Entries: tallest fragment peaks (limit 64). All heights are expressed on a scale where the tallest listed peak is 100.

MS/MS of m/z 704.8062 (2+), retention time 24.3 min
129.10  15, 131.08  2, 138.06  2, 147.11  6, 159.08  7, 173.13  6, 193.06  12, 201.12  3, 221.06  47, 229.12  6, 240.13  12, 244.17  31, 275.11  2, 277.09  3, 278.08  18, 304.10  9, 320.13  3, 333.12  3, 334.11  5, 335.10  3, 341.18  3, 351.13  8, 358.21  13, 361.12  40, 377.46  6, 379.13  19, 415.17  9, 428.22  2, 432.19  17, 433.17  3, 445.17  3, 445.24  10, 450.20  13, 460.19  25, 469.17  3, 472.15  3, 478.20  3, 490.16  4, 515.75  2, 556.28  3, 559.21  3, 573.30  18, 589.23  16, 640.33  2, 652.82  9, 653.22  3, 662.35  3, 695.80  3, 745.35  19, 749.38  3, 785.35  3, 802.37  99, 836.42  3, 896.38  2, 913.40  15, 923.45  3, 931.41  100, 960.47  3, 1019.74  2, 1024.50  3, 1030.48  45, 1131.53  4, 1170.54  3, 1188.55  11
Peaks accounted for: 147.11: y1 +K | 244.17: y2 +P | 358.21: y3 +N | 445.24: y4 +S | 573.30: y5 +Q | 745.35: y7 +GD | 802.37: y8 +G | 931.41: y9 +E | 1030.48: y10 +V | 515.75: y10^2 | 1131.53: y11 +T | 1188.55: y12 +G | 221.06: b2 +GM[Dioxidation] | 278.08: b3 +G | 379.13: b4 +T | 478.20: b5 +V | 129.10: y1-H2O | 341.18: y3-NH3 | 428.22: y4-NH3 | 556.28: y5-NH3 | 785.35: y8-NH3 | 913.40: y9-H2O | 1170.54: y12-H2O | 361.12: b4-H2O | 460.19: b5-H2O | 589.23: b6-H2O | 193.06: a2 | 351.13: a4 | 450.20: a5 | 695.80: prec-H2O^2 | 131.08: internal GT-CO | 159.08: internal GT | 173.13: internal TV-CO | 201.12: internal TV | 229.12: internal VE | 445.17: internal DQSN
Sequences that fit:
1. GM[Dioxidation]GTVEGGDQSNPK: high
Modifications: dioxidation on M2; Molecular formula: C54H89N17O25S; Share of listed intensity explained: 83%; Bond coverage: 11 of 13; Protein: Treacle protein (TCOF1, Q13428); Residues: 1424-1437; Organism: Homo sapiens; Neutral mass: 1407.598 Da

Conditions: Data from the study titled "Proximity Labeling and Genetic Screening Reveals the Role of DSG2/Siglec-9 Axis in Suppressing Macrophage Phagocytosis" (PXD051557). The analysed material came from Homo sapiens. Sample conditions: strain: A375 melanoma cell line; material: cells; extract: streptavidin enrichment of biotinylated proteins. Digestion: trypsin. How were the spectra acquired? On Q Exactive, using HCD.